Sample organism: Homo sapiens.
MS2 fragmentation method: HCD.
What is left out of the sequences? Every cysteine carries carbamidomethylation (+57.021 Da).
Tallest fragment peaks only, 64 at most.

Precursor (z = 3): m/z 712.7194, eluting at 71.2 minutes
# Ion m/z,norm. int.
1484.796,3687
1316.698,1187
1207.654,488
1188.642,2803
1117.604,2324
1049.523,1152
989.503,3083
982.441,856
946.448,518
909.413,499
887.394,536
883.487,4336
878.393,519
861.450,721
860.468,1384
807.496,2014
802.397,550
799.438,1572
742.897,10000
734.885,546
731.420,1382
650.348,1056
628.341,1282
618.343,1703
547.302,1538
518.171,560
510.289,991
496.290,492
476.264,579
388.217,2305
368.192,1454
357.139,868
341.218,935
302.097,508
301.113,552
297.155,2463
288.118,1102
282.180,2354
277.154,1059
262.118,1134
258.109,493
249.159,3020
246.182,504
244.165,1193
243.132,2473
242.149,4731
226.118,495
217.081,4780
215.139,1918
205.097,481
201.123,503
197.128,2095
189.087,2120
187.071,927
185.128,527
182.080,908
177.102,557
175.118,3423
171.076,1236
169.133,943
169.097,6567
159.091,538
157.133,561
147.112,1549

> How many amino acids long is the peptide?
A total of 21 residues.

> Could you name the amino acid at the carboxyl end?
Arginine, i.e. R.

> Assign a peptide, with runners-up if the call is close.
GALEPALPAQAKEELAAAMVR, probability 0.99

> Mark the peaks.
175.118 (y1), 476.264 (y4), 547.302 (y5), 618.343 (y6), 731.420 (y7), 860.468 (y8), 989.503 (y9), 1117.604 (y10), 1188.642 (y11), 1316.698 (y12), 1484.796 (y14), 742.897 (y14(2+)), 799.438 (y15(2+)), 883.487 (y17(2+)), 242.149 (b3), 650.348 (y12-NH3(2+)), 157.133 (int. AL-CO), 169.097 (int. PA), 185.128 (int. AL), 215.139 (int. LE-CO), 243.132 (int. LE), 282.180 (int. PAL), 297.155 (int. PAQ), 368.192 (int. PAQA), 496.290 (int. PAQAK)

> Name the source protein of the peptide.
RAS protein activator like-3 (RASAL3, Q86YV0), residues 448 to 468.